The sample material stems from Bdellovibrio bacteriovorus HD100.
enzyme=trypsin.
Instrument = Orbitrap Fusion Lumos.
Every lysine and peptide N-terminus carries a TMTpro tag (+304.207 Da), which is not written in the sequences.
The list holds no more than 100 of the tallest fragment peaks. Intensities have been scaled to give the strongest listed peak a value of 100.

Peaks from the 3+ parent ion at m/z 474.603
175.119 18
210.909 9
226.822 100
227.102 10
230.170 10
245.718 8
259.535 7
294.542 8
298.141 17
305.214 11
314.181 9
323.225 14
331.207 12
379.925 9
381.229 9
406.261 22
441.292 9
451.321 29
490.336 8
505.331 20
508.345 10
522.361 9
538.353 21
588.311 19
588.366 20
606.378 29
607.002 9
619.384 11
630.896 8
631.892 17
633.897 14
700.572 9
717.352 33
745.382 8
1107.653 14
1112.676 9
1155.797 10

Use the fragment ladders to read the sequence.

The neutral mass calculated from the precursor m/z 474.603 and charge 3+ is 1420.787 Da.

y-ion series, C-terminus onward, starting at 19.018 (water plus a proton):
y1 175.119: +156.101 = R
y? 331.207: +156.088 = possibly R, or G + V
y? 588.311: +257.104 = possibly A + W, or E + Q
y? 717.352: +129.041 = E
Gap from the last y ion to MH+: 704.44 = unidentified residues

From the N-terminus, the b series, with one proton (1.007) as its origin:
b1 406.261: +405.254 = T with the terminal +304.21
b2 505.331: +99.070 = V
b3 606.378: +101.047 = T

Between the cleavages of b 606.378 and y 717.352, by the precursor mass: 99.07 = V

These singly charged ions give only part of the sequence: TVTVE[257.104 Da][156.088 Da]R.

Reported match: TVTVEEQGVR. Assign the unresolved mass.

- EQ: calculated 257.101, observed 257.104
- GV: calculated 156.090, observed 156.088
The peptide's calculated mass is 1420.785 Da.

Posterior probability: 99%
Assignments: 175.119 = y1 | 305.214 = tag ion | 314.181 = y3-NH3 | 331.207 = y3 | 406.261 = b1 | 505.331 = b2 | 588.311 = y5 | 588.366 = b3-H2O | 606.378 = b3 | 717.352 = y6